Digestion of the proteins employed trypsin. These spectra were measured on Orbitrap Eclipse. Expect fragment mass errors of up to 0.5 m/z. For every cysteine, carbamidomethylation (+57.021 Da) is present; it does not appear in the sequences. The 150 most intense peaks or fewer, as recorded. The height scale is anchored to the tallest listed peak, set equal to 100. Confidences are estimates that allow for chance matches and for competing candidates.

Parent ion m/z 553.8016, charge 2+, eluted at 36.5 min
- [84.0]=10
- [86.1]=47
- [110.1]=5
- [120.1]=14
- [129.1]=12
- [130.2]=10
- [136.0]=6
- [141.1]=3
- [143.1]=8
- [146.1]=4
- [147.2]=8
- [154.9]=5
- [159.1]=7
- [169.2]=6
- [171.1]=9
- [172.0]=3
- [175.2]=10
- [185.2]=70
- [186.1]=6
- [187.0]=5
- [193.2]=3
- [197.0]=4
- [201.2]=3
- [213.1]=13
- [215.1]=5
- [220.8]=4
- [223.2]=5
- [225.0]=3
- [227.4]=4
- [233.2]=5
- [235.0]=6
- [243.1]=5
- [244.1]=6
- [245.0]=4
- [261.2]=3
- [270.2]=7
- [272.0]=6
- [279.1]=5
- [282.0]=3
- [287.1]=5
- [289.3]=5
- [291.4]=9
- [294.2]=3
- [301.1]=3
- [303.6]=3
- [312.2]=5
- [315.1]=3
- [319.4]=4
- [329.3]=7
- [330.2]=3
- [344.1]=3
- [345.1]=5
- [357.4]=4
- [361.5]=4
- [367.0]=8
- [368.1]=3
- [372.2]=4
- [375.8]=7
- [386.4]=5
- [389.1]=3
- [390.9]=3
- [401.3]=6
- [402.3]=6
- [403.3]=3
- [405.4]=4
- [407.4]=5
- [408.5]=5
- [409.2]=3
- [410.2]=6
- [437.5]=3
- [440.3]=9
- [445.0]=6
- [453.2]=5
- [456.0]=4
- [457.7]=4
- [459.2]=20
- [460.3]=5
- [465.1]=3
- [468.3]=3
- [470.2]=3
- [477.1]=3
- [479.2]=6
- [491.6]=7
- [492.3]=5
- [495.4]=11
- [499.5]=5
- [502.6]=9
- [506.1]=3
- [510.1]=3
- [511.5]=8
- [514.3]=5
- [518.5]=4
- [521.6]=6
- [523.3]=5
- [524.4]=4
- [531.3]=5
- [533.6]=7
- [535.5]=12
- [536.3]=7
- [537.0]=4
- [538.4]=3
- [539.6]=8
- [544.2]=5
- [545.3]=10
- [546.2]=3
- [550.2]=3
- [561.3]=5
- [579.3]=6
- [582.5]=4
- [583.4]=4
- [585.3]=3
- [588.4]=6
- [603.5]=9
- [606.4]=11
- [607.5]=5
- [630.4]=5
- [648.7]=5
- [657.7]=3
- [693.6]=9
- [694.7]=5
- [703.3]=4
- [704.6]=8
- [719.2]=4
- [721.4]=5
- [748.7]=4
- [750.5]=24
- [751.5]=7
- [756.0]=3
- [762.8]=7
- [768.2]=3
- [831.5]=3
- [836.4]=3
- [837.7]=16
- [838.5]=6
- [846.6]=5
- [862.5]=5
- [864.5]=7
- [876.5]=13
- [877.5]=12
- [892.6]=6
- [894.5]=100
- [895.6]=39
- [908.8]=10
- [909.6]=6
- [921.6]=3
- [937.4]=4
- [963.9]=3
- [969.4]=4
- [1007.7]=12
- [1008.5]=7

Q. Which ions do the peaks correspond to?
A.
mz,ion
175.2,y1
402.3,y3
459.2,y4
606.4,y5
693.6,y6
750.5,y7
837.7,y8
894.5,y9
1007.7,y10
213.1,b2
270.2,b3
357.4,b4
367.0,y7-18(2+)
876.5,y9-18
630.4,b7-18
185.2,a2
86.1,imm(L/I)
120.1,imm(F)
460.3,y4 iso1
607.5,y5 iso1
694.7,y6 iso1
751.5,y7 iso1
838.5,y8 iso1
895.6,y9 iso1
1008.5,y10 iso1

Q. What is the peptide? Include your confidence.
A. VLGSGSFGQVR
Certainty: confident

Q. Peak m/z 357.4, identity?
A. m/z 357.4 represents b4, namely the first 4 residues (VLGS), charge 1+.

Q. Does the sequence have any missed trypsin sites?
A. None were missed.

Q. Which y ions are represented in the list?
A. y1, y3, y4, y5, y6, y7, y8, y9 and y10.